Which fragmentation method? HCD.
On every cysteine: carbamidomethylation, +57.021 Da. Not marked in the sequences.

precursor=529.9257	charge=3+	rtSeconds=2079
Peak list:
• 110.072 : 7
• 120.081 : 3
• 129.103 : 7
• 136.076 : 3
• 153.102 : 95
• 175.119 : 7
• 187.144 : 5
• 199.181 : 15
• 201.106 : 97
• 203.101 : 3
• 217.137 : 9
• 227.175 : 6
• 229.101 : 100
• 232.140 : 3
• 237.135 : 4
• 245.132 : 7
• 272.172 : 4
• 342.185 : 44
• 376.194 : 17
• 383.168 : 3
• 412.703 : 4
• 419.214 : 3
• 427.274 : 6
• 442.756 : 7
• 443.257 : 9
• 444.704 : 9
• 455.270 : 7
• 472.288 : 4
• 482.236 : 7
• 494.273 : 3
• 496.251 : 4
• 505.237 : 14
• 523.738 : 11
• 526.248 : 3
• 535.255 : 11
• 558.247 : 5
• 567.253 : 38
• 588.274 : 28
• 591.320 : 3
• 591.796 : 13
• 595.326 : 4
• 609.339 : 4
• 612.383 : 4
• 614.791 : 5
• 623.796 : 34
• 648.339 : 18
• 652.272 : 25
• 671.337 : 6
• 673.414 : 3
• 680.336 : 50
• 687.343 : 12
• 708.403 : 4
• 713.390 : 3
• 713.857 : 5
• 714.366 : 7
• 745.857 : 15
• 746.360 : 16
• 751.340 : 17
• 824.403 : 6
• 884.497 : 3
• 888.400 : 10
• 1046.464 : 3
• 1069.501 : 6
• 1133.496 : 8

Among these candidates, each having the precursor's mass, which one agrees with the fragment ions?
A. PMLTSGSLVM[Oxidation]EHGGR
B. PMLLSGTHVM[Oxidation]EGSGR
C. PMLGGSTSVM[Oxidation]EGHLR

Best fit: B
Match counts for b and y ions: 7 for A, 19 for B and 6 for C.

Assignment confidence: 99%
Ions assigned: 229.101 = b2 | 201.106 = a2 | 680.336 = y13(2+) | 342.185 = b3 | 567.253 = y11(2+) | 623.796 = y12(2+) | 588.274 = y6-CH4SO | 652.272 = y6 | 648.339 = y13-CH4SO(2+) | 751.340 = y7 | 376.194 = y4 | 746.360 = y14(2+)+i | 745.857 = y14(2+) | 199.181 = internal LL-CO | 505.237 = y5 | 591.796 = y12-CH4SO(2+) | 687.343 = y7-CH4SO | 523.738 = y10(2+) | 535.255 = y11-CH4SO(2+) | 888.400 = y8 | 444.704 = y8(2+) | 217.137 = internal ML-CO | 1133.496 = y11 | 175.119 = y1 | 455.270 = b4 | 110.072 = Imm-H | 245.132 = internal ML | 671.337 = y13-H2O(2+) | 824.403 = y8-CH4SO | 1069.501 = y11-CH4SO | 227.175 = internal LL | 427.274 = a4 | 713.857 = y14-CH4SO(2+) | 558.247 = y11-H2O(2+) | 614.791 = y12-H2O(2+) | 412.703 = y8-CH4SO(2+) | 237.135 = internal HV | 383.168 = internal SGTH | 419.214 = b8(2+) | 232.140 = y2 | 1046.464 = y10